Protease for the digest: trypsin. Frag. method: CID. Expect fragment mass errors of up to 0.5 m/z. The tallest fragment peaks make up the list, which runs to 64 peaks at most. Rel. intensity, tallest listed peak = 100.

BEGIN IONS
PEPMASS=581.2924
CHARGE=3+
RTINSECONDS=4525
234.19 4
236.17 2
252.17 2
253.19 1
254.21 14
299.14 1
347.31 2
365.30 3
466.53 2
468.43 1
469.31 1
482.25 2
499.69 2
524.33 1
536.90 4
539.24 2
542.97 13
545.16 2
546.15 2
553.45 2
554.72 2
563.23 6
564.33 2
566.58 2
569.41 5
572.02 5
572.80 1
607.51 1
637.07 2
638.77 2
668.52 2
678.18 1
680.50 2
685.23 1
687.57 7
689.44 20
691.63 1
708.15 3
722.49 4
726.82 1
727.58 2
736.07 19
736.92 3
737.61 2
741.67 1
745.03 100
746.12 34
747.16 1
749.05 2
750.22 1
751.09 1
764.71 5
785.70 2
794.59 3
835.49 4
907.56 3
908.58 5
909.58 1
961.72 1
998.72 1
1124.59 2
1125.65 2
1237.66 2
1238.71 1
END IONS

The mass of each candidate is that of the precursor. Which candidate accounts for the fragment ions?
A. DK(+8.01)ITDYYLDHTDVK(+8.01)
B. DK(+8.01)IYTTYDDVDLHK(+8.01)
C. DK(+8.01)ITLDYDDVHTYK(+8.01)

A, namely DK(+8.01)ITDYYLDHTDVK(+8.01). The b and y ion matches total 17 for A, 6 for B and 9 for C.

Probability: 0.99
Peak identities: 745.03 b12 2+ | 689.44 y11 2+ | 736.07 b12-H2O 2+ | 254.21 y2 | 542.97 y13 3+ | 687.57 b11 2+ | 835.49 y7 | 722.49 y6 | 365.30 b3 | 907.56 b7 | 794.59 b13 2+ | 680.50 y11-H2O 2+ | 638.77 y10 2+